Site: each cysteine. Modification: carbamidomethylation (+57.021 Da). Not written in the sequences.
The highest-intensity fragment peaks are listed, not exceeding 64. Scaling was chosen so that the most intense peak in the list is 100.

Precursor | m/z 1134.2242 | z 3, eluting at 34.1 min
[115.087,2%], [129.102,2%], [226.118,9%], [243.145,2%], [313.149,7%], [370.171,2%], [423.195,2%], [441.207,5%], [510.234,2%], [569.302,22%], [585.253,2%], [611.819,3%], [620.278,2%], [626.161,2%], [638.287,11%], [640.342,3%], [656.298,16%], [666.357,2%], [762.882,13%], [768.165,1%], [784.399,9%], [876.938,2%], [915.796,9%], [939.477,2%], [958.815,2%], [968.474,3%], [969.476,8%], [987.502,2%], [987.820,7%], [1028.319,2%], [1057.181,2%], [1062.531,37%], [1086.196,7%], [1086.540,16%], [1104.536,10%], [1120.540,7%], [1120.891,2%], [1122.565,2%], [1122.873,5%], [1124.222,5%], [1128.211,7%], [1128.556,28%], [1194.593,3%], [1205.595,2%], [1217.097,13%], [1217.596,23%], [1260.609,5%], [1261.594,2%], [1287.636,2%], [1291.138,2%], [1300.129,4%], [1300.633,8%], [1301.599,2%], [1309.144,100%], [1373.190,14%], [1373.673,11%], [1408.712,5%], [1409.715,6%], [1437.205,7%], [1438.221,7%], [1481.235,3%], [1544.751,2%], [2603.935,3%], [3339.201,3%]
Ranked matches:
1. GSAPQSGAKPSPQPATWVEGASSPRPPSSGAGPGSR (very likely)
Calculated monoisotopic mass: 3399.6556 Da | Precursor error: -1.4 ppm | Share of listed intensity explained: 75% | Bond coverage: 14 of 35 | From protein: Zinc finger protein 219 (ZNF219, Q9P2Y4) | Location: 571-606 | Measured neutral mass: 3399.651 Da | Order taken from the database: G1-A3, P12-Q13, P14-W17, V18-E19, G20-S23, P24-R25, P26-R36
Fragment assignments: 1309.14 = y27²⁺; 1062.53 = y33³⁺; 1128.56 = p-NH3³⁺; 1217.60 = y25²⁺ 13C; 569.30 = int. PQSGAK; 656.30 = b8; 1373.19 = y28²⁺; 762.88 = y17²⁺; 1217.10 = y25²⁺; 638.29 = b8-H2O; 1104.54 = y23²⁺; 226.12 = int. PQ; 784.40 = b9; 1300.63 = y27-NH3²⁺; 969.48 = y11; 313.15 = b4; 1128.21 = p-H2O³⁺; 1437.21 = y30²⁺; 1260.61 = y26²⁺; 441.21 = b5; 1408.71 = y29²⁺; 1300.13 = y27-H2O²⁺; 611.82 = y13²⁺; 968.47 = b11; 1544.75 = y32²⁺; 1205.60 = y13-NH3; 510.23 = b6-H2O; 370.17 = int. PQSG; 876.94 = y19²⁺; 423.20 = b5-H2O; 585.25 = b7

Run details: The material is from Homo sapiens. Enzyme used for proteolysis: trypsin. The experiment used HCD for fragmentation.